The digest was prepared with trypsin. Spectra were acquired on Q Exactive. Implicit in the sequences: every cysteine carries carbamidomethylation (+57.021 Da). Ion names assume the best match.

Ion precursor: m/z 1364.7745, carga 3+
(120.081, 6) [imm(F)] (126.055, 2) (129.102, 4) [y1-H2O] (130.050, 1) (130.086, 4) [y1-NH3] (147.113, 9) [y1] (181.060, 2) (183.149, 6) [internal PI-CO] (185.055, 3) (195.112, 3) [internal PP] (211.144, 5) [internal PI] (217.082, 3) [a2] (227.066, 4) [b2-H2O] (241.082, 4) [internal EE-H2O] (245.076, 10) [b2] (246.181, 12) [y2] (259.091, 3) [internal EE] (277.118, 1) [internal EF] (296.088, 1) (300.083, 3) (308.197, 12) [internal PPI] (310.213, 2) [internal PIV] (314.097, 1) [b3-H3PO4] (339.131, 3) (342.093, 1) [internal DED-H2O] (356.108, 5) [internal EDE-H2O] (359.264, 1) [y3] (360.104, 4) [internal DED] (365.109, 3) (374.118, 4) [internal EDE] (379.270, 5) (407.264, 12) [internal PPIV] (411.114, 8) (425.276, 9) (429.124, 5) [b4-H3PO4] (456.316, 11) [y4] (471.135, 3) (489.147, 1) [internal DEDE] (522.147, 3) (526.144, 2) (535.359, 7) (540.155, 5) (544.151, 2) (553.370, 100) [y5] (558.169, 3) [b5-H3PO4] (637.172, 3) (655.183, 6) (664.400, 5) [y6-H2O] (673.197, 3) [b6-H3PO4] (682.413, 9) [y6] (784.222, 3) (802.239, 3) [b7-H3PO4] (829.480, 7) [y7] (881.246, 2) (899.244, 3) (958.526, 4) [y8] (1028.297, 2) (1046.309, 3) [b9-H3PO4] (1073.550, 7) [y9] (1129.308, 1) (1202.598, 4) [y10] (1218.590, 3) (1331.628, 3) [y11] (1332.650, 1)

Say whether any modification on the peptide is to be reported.
Yes (phosphorylation on S3 and phosphorylation on S15).

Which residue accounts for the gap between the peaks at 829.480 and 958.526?
Between the peaks lies a gap of 129.046, matching glutamate (E), for which the residue mass is 129.043.

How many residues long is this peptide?
Length: 33 residues.

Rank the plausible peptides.
EDS[Phospho]DEDEDEEDEDDS[Phospho]DEDEDDEEEDEFEPPIVK
Probability: 0.99